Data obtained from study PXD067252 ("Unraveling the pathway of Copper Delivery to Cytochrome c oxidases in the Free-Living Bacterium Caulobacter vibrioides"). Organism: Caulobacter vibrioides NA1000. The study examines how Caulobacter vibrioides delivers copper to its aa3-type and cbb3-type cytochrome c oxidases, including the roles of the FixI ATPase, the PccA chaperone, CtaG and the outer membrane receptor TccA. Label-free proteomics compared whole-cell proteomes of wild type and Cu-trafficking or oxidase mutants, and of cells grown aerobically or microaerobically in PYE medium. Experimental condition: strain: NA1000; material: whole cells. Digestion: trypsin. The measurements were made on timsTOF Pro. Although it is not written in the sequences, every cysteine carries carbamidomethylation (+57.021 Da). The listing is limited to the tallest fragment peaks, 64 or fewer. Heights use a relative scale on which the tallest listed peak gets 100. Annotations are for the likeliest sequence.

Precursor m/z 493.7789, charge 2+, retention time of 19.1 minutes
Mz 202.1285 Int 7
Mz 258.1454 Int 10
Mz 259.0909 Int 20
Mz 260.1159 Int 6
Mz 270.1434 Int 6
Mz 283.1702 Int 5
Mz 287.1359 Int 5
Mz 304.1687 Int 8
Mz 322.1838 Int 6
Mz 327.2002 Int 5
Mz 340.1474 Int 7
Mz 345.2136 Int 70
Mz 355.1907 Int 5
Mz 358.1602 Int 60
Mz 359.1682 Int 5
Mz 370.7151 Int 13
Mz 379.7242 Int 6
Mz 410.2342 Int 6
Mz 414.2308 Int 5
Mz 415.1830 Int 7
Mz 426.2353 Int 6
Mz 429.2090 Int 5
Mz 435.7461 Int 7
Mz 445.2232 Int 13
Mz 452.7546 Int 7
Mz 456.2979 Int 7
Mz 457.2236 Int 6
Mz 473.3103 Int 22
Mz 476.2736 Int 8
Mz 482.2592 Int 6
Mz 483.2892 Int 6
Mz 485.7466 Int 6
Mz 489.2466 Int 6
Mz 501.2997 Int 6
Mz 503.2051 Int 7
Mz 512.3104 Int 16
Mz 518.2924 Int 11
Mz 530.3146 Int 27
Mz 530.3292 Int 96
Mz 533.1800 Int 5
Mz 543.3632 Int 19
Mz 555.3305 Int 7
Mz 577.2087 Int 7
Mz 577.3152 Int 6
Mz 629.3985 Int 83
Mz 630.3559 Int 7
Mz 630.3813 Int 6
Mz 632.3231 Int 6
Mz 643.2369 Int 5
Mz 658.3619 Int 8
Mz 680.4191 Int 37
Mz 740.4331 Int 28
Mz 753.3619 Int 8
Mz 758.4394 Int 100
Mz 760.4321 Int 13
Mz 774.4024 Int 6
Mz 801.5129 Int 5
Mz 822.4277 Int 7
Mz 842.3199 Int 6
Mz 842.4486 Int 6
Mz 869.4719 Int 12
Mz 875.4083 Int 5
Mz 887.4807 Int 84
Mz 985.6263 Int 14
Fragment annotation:
259.0909 → EE internal
327.2002 → y3-18
340.1474 → b3-18
345.2136 → y3
358.1602 → b3
370.7151 → y7-18^2
379.7242 → y7^2
415.1830 → EEVG internal
457.2236 → b4
473.3103 → y4
530.3292 → y5
629.3985 → y6
740.4331 → y7-18
758.4394 → y7
822.4277 → b8-18
869.4719 → y8-18
887.4807 → y8
Likeliest peptide: VEEVGKPTK
How sure: secure
Competing matches: none
Modified residues: none
Mass error: -1.2 ppm
Matched intensity: 62%
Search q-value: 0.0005
Taxon: Caulobacter vibrioides
Measured neutral mass: 985.543 Da
Termini: one end was not made by the enzyme
Residues whose order the peaks leave open: P7-K9